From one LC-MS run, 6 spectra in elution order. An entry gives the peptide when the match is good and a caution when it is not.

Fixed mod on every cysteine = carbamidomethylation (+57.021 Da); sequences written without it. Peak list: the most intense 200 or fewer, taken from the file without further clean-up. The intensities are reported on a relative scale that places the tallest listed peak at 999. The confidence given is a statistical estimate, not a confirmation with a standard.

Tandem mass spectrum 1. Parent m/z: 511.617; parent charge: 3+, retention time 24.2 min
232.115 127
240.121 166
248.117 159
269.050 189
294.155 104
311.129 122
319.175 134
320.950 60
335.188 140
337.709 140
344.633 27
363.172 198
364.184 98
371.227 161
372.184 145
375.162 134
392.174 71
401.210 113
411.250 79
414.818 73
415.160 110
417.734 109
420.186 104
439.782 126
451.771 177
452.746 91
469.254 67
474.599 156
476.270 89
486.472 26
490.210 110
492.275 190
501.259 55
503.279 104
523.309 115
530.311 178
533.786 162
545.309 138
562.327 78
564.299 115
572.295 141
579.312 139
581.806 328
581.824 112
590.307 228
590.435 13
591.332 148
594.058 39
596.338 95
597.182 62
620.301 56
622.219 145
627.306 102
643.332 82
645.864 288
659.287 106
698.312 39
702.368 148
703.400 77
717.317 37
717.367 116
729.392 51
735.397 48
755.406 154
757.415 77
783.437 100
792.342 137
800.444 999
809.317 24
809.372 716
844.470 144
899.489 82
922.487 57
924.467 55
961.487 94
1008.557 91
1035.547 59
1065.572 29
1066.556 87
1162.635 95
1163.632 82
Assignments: y5 at 503.28, y6 +S at 590.31, y7 +L at 703.40, y8 +P at 800.44, y9(2+) +H at 469.25, y10 +A at 1008.56, y11 +G at 1065.57, y12 +P at 1162.64, y12(2+) at 581.81, y13(2+) +K at 645.86, b3 +IEK at 371.23, b6 +PGA at 596.34, y4-H2O at 372.18, y6-H2O at 572.30, y8-NH3 at 783.44, b6-NH3 at 579.31, y12 13C at 1163.63
Likeliest peptide: IEKPGAHPLSLADGK 0.99
Mods: none; Intensity explained: 30%; Protein's organism: Bos taurus; Measured neutral mass: 1531.829 Da

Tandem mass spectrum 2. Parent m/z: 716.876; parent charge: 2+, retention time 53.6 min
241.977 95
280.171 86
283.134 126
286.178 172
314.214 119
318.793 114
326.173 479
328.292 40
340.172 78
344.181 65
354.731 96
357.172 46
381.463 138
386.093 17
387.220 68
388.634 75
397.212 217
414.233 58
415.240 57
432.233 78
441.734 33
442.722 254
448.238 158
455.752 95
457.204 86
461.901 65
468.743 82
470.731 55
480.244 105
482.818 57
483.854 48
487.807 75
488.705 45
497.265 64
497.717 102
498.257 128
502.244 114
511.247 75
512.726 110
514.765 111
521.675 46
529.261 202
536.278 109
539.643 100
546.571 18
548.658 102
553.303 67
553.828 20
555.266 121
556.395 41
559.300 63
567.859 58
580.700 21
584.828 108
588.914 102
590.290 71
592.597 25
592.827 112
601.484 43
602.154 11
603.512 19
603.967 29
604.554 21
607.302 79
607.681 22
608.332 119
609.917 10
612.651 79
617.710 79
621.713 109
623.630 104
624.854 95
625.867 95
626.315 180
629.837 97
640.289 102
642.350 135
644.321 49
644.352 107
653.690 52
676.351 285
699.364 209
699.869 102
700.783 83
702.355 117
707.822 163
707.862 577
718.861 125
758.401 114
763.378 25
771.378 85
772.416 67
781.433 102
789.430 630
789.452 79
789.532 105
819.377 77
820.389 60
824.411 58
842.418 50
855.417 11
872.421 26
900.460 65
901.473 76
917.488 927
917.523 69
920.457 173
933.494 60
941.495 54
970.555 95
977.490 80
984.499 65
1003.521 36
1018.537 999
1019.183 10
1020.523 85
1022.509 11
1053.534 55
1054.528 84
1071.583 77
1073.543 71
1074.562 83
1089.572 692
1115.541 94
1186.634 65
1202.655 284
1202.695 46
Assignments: y4 at 448.24, y6 +DL at 676.35, y7 +L at 789.43, y8 +Q at 917.49, y9 +T at 1018.54, y10 +A at 1089.57, y11 +L at 1202.66, b3 +ETL at 344.18, b6 +ATQ at 644.32, y8-NH3 at 900.46, y11-H2O(2+) at 592.83, b3-H2O at 326.17, b5-H2O at 498.26, b6-H2O at 626.32, int(QLD) at 357.17, int(TLAT) at 387.22, int(LATQ) at 414.23
Likeliest peptide: ETLATQLDLAETK 0.99
Mods: none; Intensity explained: 36%; Protein's organism: Bos taurus; Measured neutral mass: 1431.737 Da

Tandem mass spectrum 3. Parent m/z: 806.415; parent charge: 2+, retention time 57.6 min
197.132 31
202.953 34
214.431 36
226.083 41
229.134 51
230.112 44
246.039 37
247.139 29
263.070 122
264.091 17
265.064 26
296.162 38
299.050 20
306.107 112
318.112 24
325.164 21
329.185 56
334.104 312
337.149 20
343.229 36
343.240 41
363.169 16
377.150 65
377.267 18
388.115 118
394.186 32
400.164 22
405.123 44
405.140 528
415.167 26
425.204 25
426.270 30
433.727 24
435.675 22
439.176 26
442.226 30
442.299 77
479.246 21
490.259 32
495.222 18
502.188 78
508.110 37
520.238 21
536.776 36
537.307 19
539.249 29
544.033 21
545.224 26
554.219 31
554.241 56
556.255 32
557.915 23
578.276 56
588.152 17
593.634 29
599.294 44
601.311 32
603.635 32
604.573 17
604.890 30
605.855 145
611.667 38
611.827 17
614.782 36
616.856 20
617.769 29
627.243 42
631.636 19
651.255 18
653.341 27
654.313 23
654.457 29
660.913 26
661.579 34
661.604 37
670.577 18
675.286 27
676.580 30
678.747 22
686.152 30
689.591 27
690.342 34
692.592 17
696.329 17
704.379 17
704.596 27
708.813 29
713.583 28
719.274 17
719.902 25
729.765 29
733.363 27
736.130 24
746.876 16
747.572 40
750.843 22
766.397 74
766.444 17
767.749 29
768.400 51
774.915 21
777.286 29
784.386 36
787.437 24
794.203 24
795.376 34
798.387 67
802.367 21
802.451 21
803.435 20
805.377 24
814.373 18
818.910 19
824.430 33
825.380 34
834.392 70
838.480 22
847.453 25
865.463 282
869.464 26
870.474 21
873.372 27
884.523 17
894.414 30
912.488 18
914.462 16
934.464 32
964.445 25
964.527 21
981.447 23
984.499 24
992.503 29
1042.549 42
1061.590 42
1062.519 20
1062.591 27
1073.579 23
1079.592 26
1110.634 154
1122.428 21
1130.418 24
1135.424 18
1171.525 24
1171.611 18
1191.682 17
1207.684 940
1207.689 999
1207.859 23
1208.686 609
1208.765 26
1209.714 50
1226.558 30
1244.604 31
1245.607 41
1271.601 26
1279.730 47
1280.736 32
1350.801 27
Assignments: y3 +PVK at 343.23, y4 +V at 442.30, y6 +VI at 654.46, y8 +TE at 884.52, y10 +PE at 1110.63, y11 +P at 1207.69, b2 +DM[Oxidation] at 263.07, b3 +A at 334.10, b4 +A at 405.14, b5 +P at 502.19, a3 at 306.11, int(PPET) at 425.20, int(PPETE) at 554.24, int(PETEV) at 556.26, y11 13C at 1208.69
Likeliest peptide: DM[Oxidation]AAPPETEVIVPVK 0.99
Mods: oxidation on M2; Intensity explained: 37%; Protein's organism: Bos taurus; Measured neutral mass: 1610.815 Da

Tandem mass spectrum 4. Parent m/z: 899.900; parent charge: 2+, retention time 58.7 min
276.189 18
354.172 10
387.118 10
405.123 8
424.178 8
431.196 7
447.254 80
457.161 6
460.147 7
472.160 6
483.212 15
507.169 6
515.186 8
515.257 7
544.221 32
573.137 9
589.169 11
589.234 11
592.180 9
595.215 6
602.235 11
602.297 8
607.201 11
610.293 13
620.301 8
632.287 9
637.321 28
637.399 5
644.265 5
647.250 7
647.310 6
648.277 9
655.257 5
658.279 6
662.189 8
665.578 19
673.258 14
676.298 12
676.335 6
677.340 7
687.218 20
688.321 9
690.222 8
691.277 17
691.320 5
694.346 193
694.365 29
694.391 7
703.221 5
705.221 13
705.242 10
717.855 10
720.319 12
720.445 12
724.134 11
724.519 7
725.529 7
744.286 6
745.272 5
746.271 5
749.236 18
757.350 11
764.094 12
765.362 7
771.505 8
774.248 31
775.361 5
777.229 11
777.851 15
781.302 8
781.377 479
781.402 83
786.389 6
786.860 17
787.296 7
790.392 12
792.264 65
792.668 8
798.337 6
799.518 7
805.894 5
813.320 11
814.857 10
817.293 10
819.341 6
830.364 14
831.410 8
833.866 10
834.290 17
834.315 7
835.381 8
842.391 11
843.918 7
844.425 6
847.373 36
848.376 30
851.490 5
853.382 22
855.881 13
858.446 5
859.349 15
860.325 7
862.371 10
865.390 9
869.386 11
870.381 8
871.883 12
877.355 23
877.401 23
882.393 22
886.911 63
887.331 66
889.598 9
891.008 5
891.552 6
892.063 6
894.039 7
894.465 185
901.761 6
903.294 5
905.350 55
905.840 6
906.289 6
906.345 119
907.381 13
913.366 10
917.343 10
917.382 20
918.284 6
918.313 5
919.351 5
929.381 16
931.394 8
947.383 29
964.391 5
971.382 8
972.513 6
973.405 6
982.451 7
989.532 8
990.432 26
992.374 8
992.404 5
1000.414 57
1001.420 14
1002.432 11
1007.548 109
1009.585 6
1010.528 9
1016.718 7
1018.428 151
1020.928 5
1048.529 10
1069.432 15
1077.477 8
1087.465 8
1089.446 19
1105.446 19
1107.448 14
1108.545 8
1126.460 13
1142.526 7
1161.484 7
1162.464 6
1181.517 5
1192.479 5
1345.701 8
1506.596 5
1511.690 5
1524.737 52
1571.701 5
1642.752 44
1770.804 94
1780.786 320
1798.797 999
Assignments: y6 at 694.37, y7 +S at 781.40, b7 at 931.39, b8 +S at 1018.43, b9 +S at 1105.45, y6-NH3 at 677.34, b8-H2O at 1000.41, b9-H2O at 1087.47, b9-H2O(2+) at 544.22, a8 at 990.43, b8-H2O 13C at 1001.42, b8-H2O 13C2 at 1002.43
Likeliest peptide: SCPNCRRSSM[Oxidation]KPGFV 0.60 or other 0.40
Measured neutral mass: 1797.785 Da

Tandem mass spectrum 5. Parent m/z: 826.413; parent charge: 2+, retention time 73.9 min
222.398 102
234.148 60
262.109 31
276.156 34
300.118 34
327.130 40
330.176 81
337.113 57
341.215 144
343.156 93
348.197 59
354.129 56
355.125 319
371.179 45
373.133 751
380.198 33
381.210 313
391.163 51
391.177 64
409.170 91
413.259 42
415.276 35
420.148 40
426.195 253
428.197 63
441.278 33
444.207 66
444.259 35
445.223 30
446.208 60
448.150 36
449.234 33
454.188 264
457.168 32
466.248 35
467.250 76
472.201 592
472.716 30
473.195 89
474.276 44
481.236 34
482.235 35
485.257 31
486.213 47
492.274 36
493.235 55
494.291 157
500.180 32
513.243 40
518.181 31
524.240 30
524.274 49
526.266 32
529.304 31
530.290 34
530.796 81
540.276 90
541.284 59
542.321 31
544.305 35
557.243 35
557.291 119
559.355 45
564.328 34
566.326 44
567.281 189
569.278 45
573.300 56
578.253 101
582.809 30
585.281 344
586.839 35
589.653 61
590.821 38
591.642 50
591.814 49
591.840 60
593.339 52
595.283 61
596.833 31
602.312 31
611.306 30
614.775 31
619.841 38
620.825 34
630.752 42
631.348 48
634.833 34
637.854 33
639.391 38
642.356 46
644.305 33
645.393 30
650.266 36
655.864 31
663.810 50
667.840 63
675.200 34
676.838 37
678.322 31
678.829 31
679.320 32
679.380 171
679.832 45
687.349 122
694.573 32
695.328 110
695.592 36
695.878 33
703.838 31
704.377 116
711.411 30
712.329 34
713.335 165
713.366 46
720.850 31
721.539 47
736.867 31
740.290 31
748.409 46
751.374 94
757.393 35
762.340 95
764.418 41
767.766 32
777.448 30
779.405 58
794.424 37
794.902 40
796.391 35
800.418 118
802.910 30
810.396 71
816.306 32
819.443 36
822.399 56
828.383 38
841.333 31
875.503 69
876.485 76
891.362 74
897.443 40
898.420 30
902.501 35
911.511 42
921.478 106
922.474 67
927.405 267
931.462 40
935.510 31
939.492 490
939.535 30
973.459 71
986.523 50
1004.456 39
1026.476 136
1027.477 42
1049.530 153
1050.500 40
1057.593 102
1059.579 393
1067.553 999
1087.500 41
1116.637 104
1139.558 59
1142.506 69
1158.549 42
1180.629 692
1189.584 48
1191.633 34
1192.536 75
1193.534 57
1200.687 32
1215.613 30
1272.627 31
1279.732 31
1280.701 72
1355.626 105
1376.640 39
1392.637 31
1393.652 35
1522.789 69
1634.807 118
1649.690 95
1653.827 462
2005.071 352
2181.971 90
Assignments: y2 +SK at 234.15, y3 +F at 381.21, y4 +I at 494.29, y6 +NA at 679.38, y8 +LM[Oxidation] at 939.49, y9 +Q at 1067.55, y10 +I at 1180.63, y10(2+) at 590.82, y12(2+) +QV at 704.38, y13 +D at 1522.79, b3 +EDQ at 373.13, b4 +V at 472.20, b5 +I at 585.28, b6 +Q at 713.34, b8 +LM[Oxidation] at 973.46, b9 +N at 1087.50, b10 +A at 1158.55, y8-H2O at 921.48, y9-H2O at 1049.53, y10-CH4SO at 1116.64, y11-H2O(2+) at 631.35, y12-NH3(2+) at 695.88, b3-H2O at 355.13, b4-H2O at 454.19, b5-H2O at 567.28, b6-H2O at 695.33, a4 at 444.21, a5 at 557.29, int(QVI) at 341.22, int(DQV) at 343.16, y8-H2O 13C at 922.47
Likeliest peptide: EDQVIQLM[Oxidation]NAIFSK 0.99
Mods: oxidation on M8; Intensity explained: 44%; Protein's organism: Bos taurus; Measured neutral mass: 1650.811 Da

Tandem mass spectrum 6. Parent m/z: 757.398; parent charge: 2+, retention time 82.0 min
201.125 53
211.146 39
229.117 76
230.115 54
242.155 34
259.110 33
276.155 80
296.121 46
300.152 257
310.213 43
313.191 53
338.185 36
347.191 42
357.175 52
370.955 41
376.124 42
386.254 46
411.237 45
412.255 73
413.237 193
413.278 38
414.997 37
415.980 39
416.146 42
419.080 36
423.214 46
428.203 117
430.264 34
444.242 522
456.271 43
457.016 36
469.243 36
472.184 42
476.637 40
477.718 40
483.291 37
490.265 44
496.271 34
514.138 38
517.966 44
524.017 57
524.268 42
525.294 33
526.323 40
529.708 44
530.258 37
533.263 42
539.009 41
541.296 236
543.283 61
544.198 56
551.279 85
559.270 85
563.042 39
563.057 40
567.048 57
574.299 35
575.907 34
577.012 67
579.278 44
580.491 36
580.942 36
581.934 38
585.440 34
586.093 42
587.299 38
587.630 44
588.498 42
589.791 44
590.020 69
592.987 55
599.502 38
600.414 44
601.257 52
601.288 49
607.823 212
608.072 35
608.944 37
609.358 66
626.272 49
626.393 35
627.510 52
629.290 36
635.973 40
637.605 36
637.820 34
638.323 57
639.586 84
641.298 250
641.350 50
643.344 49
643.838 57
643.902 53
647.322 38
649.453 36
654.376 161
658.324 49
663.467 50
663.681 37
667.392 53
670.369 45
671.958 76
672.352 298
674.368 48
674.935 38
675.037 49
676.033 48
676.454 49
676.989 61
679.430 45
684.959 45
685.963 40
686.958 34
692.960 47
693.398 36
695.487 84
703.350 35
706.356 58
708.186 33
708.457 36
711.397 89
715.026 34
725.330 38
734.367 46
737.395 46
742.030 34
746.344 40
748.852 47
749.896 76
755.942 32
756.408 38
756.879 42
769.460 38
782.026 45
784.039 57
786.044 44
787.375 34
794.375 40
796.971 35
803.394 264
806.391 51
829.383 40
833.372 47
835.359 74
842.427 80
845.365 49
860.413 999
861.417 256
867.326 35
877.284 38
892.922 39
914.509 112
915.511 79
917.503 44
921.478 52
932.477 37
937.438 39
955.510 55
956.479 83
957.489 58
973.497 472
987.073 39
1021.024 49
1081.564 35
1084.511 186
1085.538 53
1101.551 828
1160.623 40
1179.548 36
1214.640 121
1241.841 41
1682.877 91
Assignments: y2 +EK at 276.16, y3 +A at 347.19, y4 +P at 444.24, y5 +D at 559.27, y6 +L at 672.35, y7 +M at 803.39, y8 +G at 860.41, y9 +L at 973.50, y10 +Q at 1101.55, y10(2+) at 551.28, y11 +I at 1214.64, y11(2+) at 607.82, y12(2+) +A at 643.34, b2 +DL at 229.12, b3 +A at 300.15, b4 +I at 413.24, b5 +Q at 541.30, b6 +L at 654.38, b7 +G at 711.40, b8 +M at 842.43, b9 +L at 955.51, y9-NH3 at 956.48, y10-NH3 at 1084.51, b5-NH3 at 524.27, b7-H2O at 693.40, a2 at 201.13, int(IQLG) at 412.26, y8 13C at 861.42, y9-NH3 13C at 957.49
Likeliest peptide: DLAIQLGMLDPAEK 0.99
Mods: none; Intensity explained: 47%; Measured neutral mass: 1512.781 Da

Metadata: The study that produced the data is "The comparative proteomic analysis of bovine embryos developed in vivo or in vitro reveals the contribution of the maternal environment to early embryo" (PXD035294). Organism of origin: Bos taurus. The study compares the proteome of bovine embryos developed in vivo (recovered from superovulated, inseminated donors) with embryos produced in vitro, to assess the maternal contribution to early development. Pools of 4 grade-1 embryos at five stages (4-6 cell, 8-12 cell, morula, compact morula, blastocyst) were analysed by label-free quantitative nanoLC-MS/MS, with 3-4 pools per origin and stage. Proteolytic enzyme: trypsin. Run on timsTOF.